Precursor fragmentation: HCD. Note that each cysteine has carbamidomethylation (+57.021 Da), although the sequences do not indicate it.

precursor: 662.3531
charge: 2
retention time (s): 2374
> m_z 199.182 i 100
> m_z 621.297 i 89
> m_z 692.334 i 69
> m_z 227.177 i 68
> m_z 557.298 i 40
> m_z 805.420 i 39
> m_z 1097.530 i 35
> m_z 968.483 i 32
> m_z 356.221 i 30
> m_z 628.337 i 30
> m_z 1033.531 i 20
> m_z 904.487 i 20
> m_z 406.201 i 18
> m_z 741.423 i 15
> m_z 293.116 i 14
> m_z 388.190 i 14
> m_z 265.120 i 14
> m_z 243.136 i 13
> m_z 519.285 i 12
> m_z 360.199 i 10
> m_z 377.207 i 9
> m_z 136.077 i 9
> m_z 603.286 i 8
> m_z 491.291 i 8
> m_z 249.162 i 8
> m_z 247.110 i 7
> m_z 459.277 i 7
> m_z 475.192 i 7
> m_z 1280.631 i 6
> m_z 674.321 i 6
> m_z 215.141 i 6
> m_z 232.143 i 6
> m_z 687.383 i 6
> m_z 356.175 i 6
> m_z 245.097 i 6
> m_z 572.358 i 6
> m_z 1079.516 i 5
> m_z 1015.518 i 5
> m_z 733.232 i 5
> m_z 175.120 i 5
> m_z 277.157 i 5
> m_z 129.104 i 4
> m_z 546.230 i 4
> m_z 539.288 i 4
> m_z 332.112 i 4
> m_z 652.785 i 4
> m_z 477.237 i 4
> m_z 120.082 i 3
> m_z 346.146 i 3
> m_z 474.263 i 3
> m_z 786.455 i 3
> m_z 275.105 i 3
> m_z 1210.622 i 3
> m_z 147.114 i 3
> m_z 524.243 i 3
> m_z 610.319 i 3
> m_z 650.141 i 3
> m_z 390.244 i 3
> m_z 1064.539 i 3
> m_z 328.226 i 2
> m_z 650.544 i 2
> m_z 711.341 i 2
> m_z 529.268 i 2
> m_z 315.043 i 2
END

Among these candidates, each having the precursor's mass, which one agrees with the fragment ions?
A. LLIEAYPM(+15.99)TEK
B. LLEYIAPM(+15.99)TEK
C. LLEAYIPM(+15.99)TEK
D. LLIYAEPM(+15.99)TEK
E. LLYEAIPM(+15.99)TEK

Choice B (LLEYIAPM(+15.99)TEK). Matched b and y ion counts: 7 for A, 12 for B, 9 for C, 7 for D and 10 for E.

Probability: 0.99
Annotated peaks: y1-H2O = 129.104, Y immonium = 136.077, y1 = 147.114, a2 = 199.182, internal LE-CO = 215.141, b2 = 227.177, internal LE = 243.136, internal PM(+15.99) = 245.097, internal YI-CO = 249.162, internal EY-CO = 265.120, internal EY-H2O = 275.105, internal YI = 277.157, internal EY = 293.116, a3 = 328.226, internal PM(+15.99)T = 346.146, b3 = 356.221, y3 = 377.207, internal LEY-H2O = 388.190, internal LEY = 406.201, internal PM(+15.99)TE = 475.192, internal EYIA = 477.237, a4 = 491.291, b4 = 519.285, y4 = 524.243, y5-CH4SO = 557.298, y5-H2O = 603.286, y5 = 621.297, y6-CH4SO = 628.337, y6-H2O = 674.321, y6 = 692.334, y7-CH4SO = 741.423, y7 = 805.420, y8-CH4SO = 904.487, y8 = 968.483, y9-CH4SO = 1033.531, y9-H2O = 1079.516, y9 = 1097.530, y10 = 1210.622